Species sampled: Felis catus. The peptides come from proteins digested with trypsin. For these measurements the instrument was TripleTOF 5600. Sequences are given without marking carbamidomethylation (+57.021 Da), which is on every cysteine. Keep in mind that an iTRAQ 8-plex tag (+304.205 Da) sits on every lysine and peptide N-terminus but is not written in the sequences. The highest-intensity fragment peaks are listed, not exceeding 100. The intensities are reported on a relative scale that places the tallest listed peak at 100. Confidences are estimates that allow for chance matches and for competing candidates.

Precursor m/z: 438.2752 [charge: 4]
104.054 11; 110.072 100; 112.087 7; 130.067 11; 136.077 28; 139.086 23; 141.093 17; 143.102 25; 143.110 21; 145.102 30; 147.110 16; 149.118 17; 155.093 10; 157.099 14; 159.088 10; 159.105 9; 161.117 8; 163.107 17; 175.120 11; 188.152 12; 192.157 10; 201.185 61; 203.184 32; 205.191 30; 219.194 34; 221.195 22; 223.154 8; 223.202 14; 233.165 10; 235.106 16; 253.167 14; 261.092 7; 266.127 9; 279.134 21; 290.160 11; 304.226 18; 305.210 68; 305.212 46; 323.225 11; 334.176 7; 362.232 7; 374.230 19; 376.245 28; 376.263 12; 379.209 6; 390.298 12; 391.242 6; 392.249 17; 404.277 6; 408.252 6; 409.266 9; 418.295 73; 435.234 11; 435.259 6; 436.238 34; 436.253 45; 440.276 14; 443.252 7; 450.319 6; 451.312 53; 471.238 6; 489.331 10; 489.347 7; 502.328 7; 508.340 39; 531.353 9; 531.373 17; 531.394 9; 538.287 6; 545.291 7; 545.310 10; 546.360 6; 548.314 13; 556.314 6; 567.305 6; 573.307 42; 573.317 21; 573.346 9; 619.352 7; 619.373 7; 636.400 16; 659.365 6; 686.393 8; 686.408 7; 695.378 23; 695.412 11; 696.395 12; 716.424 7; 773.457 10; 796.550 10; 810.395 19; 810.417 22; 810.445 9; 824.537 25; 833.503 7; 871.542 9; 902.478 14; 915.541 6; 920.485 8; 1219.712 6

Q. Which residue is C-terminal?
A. Lysine (K).

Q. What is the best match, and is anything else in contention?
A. LLLYGLHQGK
Match probability: 99%

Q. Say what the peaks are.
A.
* 110.07 = imm(H)
* 136.08 = imm(Y)
* 305.21 = tag ion
* 334.18 = internal LYG
* 379.21 = internal LHQ
* 390.30 = a1+
* 418.30 = b1+
* 435.26 = y5-NH3++
* 451.31 = y1+
* 471.24 = internal YGLH
* 508.34 = y2+
* 531.37 = b2+
* 545.31 = y7-NH3++
* 619.37 = y3-NH3+
* 636.40 = y3+
* 773.46 = y4+
* 1219.71 = y8+